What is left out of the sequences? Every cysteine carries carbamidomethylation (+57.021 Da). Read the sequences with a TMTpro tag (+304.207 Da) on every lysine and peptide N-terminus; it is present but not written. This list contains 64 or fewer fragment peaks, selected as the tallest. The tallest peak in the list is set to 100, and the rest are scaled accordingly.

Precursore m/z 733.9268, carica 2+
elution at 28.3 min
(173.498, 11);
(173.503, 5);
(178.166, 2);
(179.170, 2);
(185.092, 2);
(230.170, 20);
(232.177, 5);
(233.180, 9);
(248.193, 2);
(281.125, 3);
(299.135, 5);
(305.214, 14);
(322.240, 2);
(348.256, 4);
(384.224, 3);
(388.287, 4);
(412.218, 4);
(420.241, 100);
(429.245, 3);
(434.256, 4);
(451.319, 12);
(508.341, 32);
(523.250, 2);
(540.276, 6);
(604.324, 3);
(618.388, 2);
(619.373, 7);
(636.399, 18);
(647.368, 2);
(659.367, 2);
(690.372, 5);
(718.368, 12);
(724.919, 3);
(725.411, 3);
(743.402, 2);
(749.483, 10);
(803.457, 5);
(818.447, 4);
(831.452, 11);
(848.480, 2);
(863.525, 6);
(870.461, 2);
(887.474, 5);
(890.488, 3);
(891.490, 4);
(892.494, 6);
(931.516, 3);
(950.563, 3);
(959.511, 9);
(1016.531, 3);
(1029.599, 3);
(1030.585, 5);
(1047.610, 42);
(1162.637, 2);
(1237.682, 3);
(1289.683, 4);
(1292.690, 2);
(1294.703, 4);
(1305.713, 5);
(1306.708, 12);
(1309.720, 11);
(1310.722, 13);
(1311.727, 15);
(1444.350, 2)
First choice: DPSNLQGK
Estimated probability: 99%
Other possibilities: none in contention
Formula: C51[13C]14H109N13[15N]4O20; Mass error: +0.3 ppm; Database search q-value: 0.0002; Precursor neutral mass: 1465.839 Da; Residues whose order the peaks leave open: none
Fragment assignments:
(173.498, 11) = n/a;
(173.503, 5) = n/a;
(178.166, 2) = n/a;
(179.170, 2) = n/a;
(185.092, 2) = int PS;
(230.170, 20) = n/a;
(232.177, 5) = n/a;
(233.180, 9) = n/a;
(248.193, 2) = n/a;
(281.125, 3) = int PSN-18;
(299.135, 5) = int PSN;
(305.214, 14) = tag ion;
(322.240, 2) = n/a;
(348.256, 4) = n/a;
(384.224, 3) = n/a;
(388.287, 4) = n/a;
(412.218, 4) = int PSNL;
(420.241, 100) = b1;
(429.245, 3) = n/a;
(434.256, 4) = n/a;
(451.319, 12) = y1;
(508.341, 32) = y2;
(523.250, 2) = n/a;
(540.276, 6) = int PSNLQ;
(604.324, 3) = b3;
(618.388, 2) = y3-18;
(619.373, 7) = y3-17;
(636.399, 18) = y3;
(647.368, 2) = n/a;
(659.367, 2) = n/a;
(690.372, 5) = a4;
(718.368, 12) = b4;
(724.919, 3) = precursor-18(2+);
(725.411, 3) = precursor-17(2+);
(743.402, 2) = n/a;
(749.483, 10) = y4;
(803.457, 5) = a5;
(818.447, 4) = n/a;
(831.452, 11) = b5;
(848.480, 2) = n/a;
(863.525, 6) = y5;
(870.461, 2) = n/a;
(887.474, 5) = n/a;
(890.488, 3) = n/a;
(891.490, 4) = n/a;
(892.494, 6) = n/a;
(931.516, 3) = a6;
(950.563, 3) = y6;
(959.511, 9) = b6;
(1016.531, 3) = b7;
(1029.599, 3) = y7-18;
(1030.585, 5) = y7-17;
(1047.610, 42) = y7;
(1162.637, 2) = n/a;
(1237.682, 3) = n/a;
(1289.683, 4) = n/a;
(1292.690, 2) = n/a;
(1294.703, 4) = n/a;
(1305.713, 5) = n/a;
(1306.708, 12) = n/a;
(1309.720, 11) = n/a;
(1310.722, 13) = n/a;
(1311.727, 15) = n/a;
(1444.350, 2) = n/a

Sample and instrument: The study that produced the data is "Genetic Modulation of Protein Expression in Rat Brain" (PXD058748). The sample derives from Rattus norvegicus. Experimental condition: material: whole brain. Peptides were produced with trypsin as the protease. Acquired on Orbitrap Fusion with HCD.